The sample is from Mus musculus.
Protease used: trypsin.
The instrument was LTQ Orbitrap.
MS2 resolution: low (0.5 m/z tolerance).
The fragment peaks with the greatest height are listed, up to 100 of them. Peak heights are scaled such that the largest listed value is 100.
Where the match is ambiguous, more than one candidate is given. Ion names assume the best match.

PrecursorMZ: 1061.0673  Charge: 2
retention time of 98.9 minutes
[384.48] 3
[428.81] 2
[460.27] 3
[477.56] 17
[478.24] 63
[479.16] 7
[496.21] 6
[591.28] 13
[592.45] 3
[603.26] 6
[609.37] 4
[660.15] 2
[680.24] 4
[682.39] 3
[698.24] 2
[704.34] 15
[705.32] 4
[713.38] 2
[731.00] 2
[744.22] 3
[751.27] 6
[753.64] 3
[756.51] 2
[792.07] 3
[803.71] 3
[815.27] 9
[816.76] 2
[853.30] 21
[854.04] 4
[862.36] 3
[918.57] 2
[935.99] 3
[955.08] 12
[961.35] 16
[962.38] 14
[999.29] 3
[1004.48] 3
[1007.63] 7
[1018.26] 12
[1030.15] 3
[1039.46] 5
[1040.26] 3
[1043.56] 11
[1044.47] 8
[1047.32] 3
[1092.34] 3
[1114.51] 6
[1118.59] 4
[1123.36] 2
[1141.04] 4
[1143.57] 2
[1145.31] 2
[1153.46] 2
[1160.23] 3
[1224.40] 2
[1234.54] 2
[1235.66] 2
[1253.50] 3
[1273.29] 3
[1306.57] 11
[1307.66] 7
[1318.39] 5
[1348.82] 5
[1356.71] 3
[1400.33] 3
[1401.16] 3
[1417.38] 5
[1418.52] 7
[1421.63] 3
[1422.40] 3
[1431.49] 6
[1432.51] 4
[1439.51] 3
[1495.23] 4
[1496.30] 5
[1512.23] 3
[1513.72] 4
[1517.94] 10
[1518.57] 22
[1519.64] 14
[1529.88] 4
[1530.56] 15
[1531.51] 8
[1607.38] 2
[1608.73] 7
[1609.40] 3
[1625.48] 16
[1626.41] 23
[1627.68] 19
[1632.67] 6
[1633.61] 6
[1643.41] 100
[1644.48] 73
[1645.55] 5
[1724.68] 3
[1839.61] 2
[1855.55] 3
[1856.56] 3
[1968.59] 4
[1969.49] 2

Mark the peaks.
478.24: y4, 591.28: y5, 704.34: y6, 1007.63: y9, 1306.57: y12, 1421.63: y13, 1518.57: y14, 1632.67: y15, 816.76: y15 2+, 955.08: y17 2+, 1004.48: y18 2+, 603.26: b5, 815.27: b7, 999.29: b9, 1114.51: b10, 1318.39: b12, 1530.56: b14, 1153.46: b11-H2O, 479.16: y4 isotope, 592.45: y5 isotope, 705.32: y6 isotope, 1307.66: y12 isotope, 1519.64: y14 isotope, 1531.51: b14 isotope, 1633.61: y15 isotope

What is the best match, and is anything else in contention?
IVFENPDPSDGFVLIPDLK[Label:13C(6)] [very strong, 99%]